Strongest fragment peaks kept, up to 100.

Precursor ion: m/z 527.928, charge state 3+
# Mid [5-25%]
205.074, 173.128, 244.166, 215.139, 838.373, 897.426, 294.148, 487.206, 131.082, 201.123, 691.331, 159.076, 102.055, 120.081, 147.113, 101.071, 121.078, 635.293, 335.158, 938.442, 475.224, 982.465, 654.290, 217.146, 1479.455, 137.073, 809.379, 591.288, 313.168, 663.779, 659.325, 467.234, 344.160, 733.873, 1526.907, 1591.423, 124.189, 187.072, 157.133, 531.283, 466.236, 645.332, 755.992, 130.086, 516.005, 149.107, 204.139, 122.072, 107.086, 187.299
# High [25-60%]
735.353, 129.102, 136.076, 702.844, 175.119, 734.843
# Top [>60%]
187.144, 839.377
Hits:
- ISAEDKETIETAM(+15.99)K 0.99
PTMs: oxidation on M13
Formula: C65H112N16O27S
Monoisotopic mass: 1580.7604 Da
Cleavages seen: 7 of 13
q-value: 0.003
Organism: Physcomitrium patens
Measured neutral mass: 1580.762 Da
Order taken from the database: A3-E4, D5-K6, E7-E10, T11-A12
Peak identities: y1 +K at 147.113 | y2 +M(+15.99) at 294.148 | y4 +TA at 466.236 | y8 at 938.442 | y10(2+) +DK at 591.288 | y12(2+) +AE at 691.331 | y13(2+) +S at 734.843 | b2 +IS at 201.123 | y1-H2O at 129.102 | y1-NH3 at 130.086 | y12-CH4SO(2+) at 659.325 | y13-CH4SO(2+) at 702.844 | a2 at 173.128 | a3 at 244.166 | Imm-E at 102.055

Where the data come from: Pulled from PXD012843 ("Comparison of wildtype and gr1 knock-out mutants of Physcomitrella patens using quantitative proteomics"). The sample under study is from Physcomitrium patens. Experimental condition: material: protonema; treatment: low light; mixed genotypes: wild type background (plastid roGFP2 sensor line) and gr1 knockout. The proteins underwent trypsin digestion. The fragmentation method was HCD, and the measurements were made on Q Exactive.